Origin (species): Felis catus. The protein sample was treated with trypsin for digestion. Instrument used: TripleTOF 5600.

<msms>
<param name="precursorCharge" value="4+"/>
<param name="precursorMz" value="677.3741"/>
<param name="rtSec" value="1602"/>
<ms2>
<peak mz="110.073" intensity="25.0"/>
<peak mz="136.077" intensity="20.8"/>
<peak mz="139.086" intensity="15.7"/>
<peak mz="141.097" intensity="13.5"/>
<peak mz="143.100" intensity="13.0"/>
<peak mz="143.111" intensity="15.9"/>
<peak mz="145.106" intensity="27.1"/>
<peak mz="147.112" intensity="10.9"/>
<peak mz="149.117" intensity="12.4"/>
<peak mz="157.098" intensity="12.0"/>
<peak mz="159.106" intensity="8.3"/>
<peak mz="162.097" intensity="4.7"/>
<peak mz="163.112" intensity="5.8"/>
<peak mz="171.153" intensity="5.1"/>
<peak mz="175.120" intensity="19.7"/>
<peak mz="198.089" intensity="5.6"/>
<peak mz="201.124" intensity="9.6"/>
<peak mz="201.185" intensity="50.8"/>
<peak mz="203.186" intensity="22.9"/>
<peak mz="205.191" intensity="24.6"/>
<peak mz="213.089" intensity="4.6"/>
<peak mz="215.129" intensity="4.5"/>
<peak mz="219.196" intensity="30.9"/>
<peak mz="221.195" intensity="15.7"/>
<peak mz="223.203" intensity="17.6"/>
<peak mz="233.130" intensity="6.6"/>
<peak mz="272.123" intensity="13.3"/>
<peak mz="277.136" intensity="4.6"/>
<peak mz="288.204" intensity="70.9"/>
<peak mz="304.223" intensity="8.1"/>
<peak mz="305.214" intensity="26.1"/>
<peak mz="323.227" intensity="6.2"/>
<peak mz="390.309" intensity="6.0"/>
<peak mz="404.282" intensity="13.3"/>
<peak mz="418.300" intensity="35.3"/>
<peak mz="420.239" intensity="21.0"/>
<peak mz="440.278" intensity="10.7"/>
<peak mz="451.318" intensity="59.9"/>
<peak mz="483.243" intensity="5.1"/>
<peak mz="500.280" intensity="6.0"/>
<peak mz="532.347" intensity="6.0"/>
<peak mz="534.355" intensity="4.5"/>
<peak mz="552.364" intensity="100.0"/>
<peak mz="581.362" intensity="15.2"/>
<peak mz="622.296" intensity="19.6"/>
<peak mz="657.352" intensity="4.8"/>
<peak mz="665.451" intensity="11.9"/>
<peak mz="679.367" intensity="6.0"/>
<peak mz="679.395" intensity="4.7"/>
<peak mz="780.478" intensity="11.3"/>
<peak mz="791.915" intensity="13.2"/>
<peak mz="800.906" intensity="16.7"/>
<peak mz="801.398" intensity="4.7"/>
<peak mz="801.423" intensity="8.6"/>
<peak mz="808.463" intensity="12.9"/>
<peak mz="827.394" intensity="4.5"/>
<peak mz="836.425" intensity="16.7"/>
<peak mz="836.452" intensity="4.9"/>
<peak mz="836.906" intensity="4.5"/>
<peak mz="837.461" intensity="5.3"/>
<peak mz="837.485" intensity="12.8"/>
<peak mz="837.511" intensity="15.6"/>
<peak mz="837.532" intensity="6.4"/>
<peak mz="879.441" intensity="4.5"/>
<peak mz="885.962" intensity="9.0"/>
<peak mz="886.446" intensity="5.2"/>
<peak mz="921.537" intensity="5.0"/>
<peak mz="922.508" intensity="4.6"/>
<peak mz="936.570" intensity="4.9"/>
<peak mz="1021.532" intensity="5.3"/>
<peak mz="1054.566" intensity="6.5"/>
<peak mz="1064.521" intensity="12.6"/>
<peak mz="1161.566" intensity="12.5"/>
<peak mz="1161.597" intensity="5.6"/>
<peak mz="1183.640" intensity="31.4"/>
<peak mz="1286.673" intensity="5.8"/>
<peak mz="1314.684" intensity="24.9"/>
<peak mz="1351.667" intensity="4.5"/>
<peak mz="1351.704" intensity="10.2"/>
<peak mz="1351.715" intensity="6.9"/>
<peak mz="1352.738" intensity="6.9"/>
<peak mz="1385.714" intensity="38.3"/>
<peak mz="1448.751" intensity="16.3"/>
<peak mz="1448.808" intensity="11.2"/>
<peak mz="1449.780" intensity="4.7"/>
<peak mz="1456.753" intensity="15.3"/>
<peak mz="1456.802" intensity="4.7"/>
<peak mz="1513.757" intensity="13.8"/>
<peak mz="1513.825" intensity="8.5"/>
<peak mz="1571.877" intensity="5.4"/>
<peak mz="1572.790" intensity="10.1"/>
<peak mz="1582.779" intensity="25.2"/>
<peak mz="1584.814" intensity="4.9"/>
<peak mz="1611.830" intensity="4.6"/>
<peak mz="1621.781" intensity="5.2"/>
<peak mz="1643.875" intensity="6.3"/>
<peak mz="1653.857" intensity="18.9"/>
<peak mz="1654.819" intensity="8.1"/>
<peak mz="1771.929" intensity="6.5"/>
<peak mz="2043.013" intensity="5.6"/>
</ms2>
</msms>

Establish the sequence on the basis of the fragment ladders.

Precursor (4+) at m/z 677.3741: neutral mass 2705.467 Da.

y series | from C-terminus | start H2O + H+ (19.018):
y1 451.318: +432.300 = K(+304.21)
y2 552.364: +101.046 = T
y3 665.451: +113.087 = L/I
y4 780.478: +115.027 = D
y5 837.511: +57.033 = G
y6 936.570: +99.059 = V
Taking the last y ion from MH+ leaves 1769.90 = an unassigned stretch

The b ions, taken from the N-terminus, build up from a proton (1.007):
b1 420.239: +419.232 = D with the terminal +304.21
b3 622.296: +202.057 = a gap that may be D + S (this step gives no order)
b5 1183.640: +561.344 = a gap that may be E + K(+304.21) (this step gives no order)
b6 1314.684: +131.044 = M
b7 1385.714: +71.030 = A
b8 1456.753: +71.039 = A
b9 1513.757: +57.004 = G

Joining the ladders at b 1513.757 and y 936.570: 257.15 = a gap that may be R + T (this step gives no order)

What the steps support is (itraq8)-D{202.057}{561.344}MAAG{257.15}VGDLTK(itraq8); they leave the rest open. Any L could be I.

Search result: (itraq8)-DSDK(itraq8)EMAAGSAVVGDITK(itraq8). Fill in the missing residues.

SD accounts for the 202.057 gap (calc. 202.059).
K(itraq8)E accounts for the 561.344 gap (calc. 561.343).
SAV accounts for the 257.15 gap (calc. 257.138).
Peptide mass: 2705.467 Da (calculated).

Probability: 99%
Interpreted peaks: 451.318 is y1, 552.364 is y2, 665.451 is y3, 780.478 is y4, 837.511 is y5, 936.570 is y6, 420.239 is b1, 622.296 is b3, 1183.640 is b5, 1314.684 is b6, 1385.714 is b7, 1456.753 is b8, 1513.757 is b9, 800.906 is b10²⁺, 836.425 is b11²⁺, 885.962 is b12²⁺, 1021.532 is b15²⁺, 534.355 is y2-H2O, 1582.779 is b10-H2O, 791.915 is b10-H2O²⁺, 1653.857 is b11-H2O, 1654.819 is b11-NH3, 272.123 is internal VGD, 305.214 is whole tag